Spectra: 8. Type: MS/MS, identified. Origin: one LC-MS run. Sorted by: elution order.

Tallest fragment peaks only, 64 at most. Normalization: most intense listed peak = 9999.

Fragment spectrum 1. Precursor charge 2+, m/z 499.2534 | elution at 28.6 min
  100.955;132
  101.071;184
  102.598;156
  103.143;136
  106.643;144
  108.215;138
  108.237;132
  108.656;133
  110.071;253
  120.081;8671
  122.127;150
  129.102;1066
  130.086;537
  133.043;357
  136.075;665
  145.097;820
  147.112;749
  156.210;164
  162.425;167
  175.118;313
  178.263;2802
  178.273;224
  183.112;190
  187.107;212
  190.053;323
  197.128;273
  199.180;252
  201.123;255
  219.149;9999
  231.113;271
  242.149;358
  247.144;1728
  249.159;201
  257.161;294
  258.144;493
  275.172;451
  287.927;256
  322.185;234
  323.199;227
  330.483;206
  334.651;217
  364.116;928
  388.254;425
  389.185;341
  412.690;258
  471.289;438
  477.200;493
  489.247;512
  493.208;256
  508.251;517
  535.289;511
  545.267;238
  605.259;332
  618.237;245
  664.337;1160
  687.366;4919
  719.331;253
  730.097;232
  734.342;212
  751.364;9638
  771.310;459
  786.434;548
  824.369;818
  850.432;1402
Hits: {"FVSEM(+15.99)LQK": 0.99}
Molecular formula: C44H72N10O14S | Backbone bonds with an ion: 7 of 7
Annotation: y1 +K at 147.11, y2 +Q at 275.17, y3 +L at 388.25, y4 +M(+15.99) at 535.29, y5 +E at 664.34, y6 +S at 751.36, y7 +V at 850.43, b2 +FV at 247.14, y1-H2O at 129.10, y1-NH3 at 130.09, y2-H2O at 257.16, y2-NH3 at 258.14, y4-CH4SO at 471.29, y6-CH4SO at 687.37, y6-NH3 at 734.34, y7-CH4SO at 786.43, a2 at 219.15, internal VS at 187.11, internal LQ at 242.15, internal SEM(+15.99) at 364.12, internal M(+15.99)LQ at 389.19, internal SEM(+15.99)L at 477.20, imm(Q) at 101.07, imm(F) at 120.08

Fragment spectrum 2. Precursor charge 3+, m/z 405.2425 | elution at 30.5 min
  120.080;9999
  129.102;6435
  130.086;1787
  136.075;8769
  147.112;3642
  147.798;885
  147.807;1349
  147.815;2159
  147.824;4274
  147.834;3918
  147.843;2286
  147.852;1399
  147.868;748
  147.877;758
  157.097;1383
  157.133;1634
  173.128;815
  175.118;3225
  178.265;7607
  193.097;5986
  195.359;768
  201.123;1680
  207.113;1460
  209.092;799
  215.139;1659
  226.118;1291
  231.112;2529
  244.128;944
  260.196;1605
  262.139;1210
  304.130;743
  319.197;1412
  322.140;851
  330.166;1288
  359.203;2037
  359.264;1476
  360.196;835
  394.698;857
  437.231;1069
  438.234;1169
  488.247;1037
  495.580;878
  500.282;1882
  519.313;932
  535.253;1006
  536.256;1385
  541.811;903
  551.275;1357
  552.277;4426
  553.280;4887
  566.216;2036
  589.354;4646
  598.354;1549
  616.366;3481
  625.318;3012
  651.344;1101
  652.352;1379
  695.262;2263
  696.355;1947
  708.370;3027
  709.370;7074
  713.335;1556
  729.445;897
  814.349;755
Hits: {"IQDKLPTVTAK": 0.90}
Molecular formula: C54H96N14O17 | Backbone bonds with an ion: 5 of 10
Annotation: y1 +K at 147.11, y3 +TA at 319.20, y5 +TV at 519.31, y6 +P at 616.37, y7 +L at 729.45, b5 at 598.35, y1-H2O at 129.10, y1-NH3 at 130.09, y2-NH3 at 201.12, y10-H2O++ at 541.81

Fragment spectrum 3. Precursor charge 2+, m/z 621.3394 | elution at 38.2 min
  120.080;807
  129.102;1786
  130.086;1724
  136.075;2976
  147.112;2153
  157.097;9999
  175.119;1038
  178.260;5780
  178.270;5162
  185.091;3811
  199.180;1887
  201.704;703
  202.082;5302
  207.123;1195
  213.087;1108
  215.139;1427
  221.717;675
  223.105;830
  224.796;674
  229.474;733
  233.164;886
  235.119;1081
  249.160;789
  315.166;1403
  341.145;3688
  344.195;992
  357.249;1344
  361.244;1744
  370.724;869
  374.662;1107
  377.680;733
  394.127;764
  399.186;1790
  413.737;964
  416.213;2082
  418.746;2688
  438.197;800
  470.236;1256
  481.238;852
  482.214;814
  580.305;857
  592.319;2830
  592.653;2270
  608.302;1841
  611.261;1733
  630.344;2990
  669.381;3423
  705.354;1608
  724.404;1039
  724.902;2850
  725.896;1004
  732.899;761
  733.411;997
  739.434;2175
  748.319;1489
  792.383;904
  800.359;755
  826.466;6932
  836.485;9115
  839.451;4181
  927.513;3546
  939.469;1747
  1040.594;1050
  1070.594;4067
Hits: {"SNITPVPEVASK": 0.90}
Molecular formula: C54H92N14O19 | Backbone bonds with an ion: 5 of 11
Annotation: y1 +K at 147.11, y6 at 630.34, y8 +PV at 826.47, y8++ at 413.74, y9 +T at 927.51, y10 +I at 1040.59, b2 +SN at 202.08, b3 +I at 315.17, b4 +T at 416.21, y1-H2O at 129.10, y1-NH3 at 130.09, b4-NH3 at 399.19
Likely co-fragmented peptide: SPPDQPAVPHPPPSTPIK [z=3] - b2 at 185.09, y3 at 357.25, y7 at 739.43, b8 at 792.38, y8 at 836.49, y10 at 1070.59

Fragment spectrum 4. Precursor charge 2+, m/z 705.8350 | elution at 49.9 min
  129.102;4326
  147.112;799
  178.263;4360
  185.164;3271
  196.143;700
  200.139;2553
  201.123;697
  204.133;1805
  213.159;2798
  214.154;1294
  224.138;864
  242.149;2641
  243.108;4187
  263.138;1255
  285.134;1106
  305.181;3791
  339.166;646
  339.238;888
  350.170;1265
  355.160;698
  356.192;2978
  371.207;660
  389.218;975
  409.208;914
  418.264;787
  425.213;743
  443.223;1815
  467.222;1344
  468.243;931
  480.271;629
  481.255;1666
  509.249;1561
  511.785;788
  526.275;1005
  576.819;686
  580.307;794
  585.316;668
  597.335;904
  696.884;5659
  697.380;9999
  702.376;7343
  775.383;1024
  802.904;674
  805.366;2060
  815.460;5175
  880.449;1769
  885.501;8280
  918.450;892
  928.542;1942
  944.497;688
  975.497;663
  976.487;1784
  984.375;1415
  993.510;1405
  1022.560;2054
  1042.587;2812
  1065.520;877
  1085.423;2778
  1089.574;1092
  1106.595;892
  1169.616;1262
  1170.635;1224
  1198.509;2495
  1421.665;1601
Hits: {"VLLTSDDEEKDF": 0.90}
Molecular formula: C61H95N13O25 | Backbone bonds with an ion: 4 of 11
Annotation: y3 +KDF at 409.21, y8 at 984.38, y9 +T at 1085.42, y10 +L at 1198.51, b2 +VL at 213.16, a2 at 185.16
Likely co-fragmented peptide: QLFHPEQLITGK [z=2] - y1 at 147.11, y2 at 204.13, b2 at 242.15, y3 at 305.18, b3 at 389.22, y4 at 418.26, b4 at 526.28, y8 at 885.50, b8 at 993.51, y9 at 1022.56, b9 at 1106.60

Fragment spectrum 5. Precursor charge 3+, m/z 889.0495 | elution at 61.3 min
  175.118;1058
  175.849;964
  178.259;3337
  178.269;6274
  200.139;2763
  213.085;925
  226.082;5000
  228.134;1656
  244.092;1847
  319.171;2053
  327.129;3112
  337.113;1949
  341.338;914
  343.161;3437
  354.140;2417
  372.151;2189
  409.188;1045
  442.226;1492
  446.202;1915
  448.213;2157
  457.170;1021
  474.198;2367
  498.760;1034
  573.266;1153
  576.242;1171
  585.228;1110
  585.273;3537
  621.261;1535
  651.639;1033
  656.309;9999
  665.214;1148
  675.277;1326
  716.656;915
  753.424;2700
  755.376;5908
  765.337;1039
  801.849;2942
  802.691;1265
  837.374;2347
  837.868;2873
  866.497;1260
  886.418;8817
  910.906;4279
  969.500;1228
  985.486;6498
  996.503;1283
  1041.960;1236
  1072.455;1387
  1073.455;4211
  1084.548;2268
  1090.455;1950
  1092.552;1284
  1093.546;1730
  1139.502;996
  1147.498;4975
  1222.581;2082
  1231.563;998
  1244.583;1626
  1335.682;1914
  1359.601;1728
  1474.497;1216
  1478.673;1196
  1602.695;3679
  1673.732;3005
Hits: {"ENQPDNFFAGGEDC(+57.02)VVMVAHESGR": 0.99}
Molecular formula: C111H165N33O40S2 | Backbone bonds with an ion: 16 of 23
Annotation: y1 +R at 175.12, y3 +SG at 319.17, y4 +E at 448.21, y5 +H at 585.27, y6 +A at 656.31, y7 +V at 755.38, y8 +M at 886.42, y9 +V at 985.49, y10 +V at 1084.55, y11 +C(+57.02) at 1244.58, y12 +D at 1359.60, y15 +GGE at 1602.70, y15++ at 801.85, y16 +A at 1673.73, y16++ at 837.37, y17++ +F at 910.91, y21++ at 1147.50, y21+++ at 765.34, b2 +EN at 244.09, b3 +Q at 372.15, y20-NH3++ at 1090.46, b2-H2O at 226.08, b3-H2O at 354.14, internal PD at 213.09, internal PDN at 327.13, internal NFF at 409.19, internal PDNF at 474.20, internal PDNFF at 621.26

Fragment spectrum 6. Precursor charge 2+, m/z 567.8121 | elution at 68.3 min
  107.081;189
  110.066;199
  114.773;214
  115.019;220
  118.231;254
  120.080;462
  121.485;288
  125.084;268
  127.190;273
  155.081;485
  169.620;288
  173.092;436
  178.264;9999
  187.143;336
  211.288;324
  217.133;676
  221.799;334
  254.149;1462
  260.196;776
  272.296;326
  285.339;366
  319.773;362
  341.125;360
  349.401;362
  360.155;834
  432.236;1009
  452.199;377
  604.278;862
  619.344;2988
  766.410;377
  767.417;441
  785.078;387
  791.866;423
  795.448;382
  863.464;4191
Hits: {"ATVPFPFDIK": 0.99}
Molecular formula: C56H83N11O14 | Backbone bonds with an ion: 5 of 9
Annotation: y2 +IK at 260.20, y5 +PFD at 619.34, y6 +F at 766.41, y7 +P at 863.46, y7++ at 432.24, b2 +AT at 173.09, b2-H2O at 155.08, b3-H2O at 254.15, internal PFD at 360.16, internal PFPFD at 604.28, imm(F) at 120.08

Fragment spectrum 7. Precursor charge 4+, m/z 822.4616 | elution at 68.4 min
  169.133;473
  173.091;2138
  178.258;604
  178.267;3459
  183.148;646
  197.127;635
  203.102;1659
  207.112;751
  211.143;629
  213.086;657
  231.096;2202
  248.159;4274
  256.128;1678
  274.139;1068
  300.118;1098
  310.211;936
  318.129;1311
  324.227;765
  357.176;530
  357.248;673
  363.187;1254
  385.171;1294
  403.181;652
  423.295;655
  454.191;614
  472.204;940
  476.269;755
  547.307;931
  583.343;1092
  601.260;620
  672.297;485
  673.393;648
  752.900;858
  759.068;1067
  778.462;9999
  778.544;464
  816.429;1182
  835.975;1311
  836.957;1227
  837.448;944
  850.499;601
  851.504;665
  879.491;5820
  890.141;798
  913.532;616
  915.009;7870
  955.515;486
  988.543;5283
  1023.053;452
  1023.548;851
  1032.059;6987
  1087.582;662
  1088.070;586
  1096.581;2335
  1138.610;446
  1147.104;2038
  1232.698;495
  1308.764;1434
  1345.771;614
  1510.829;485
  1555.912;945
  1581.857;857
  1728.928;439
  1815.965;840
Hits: {"VPIIPVPLKDQDSLVPAPAKDQDPAVPEPLK": 0.90}
Molecular formula: C151H248N36O45 | Backbone bonds with an ion: 8 of 30
Annotation: y3 +PLK at 357.25, y5 +PE at 583.34, y8 +PAV at 850.50, y14++ at 752.90, y25+++ at 890.14, y27+++ +PV at 955.52, b2 +VP at 197.13, b3 +I at 310.21, b4 +I at 423.30, a2 at 169.13
Likely co-fragmented peptide: TATESFASDPILYRPVAVALDTK [z=3] - b2 at 173.09, y2 at 248.16, b3 at 274.14, y3 at 363.19, b4 at 403.18, y4 at 476.27, y5 at 547.31, y9 at 913.53, y11 at 1232.70, y12 at 1345.77, y14 at 1555.91

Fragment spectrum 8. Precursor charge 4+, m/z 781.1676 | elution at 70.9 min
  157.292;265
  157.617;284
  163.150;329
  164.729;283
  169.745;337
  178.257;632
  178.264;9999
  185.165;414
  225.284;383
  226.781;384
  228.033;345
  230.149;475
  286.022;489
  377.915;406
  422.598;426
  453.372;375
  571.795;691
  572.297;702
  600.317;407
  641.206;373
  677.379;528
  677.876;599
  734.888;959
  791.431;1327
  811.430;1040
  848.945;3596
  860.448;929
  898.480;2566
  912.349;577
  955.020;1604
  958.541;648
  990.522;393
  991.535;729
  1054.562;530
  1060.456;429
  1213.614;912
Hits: {"KTPESFLGPNAALVDLDSLVSRPGPTPSGAK": 0.90}
Molecular formula: C138H225N37O45 | Backbone bonds with an ion: 11 of 30
Annotation: y9 at 811.43, y11 +SR at 1054.56, y14++ +SLV at 677.38, y15++ +D at 734.89, y16++ +L at 791.43, y17++ +D at 848.95, y18++ +V at 898.48, y19++ +L at 955.02, b2 +KT at 230.15, b8 at 860.45, b11++ +PNA at 571.80, b12 +A at 1213.61, b11++ isotope at 572.30, y14++ isotope at 677.88

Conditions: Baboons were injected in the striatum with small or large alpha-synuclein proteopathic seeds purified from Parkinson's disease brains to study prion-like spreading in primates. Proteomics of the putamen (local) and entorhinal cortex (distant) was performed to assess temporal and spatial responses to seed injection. Sample details: organism: Papio (baboon). Enzyme: trypsin. Mass spectrometer: Orbitrap Fusion Lumos. Fragmentation method: HCD.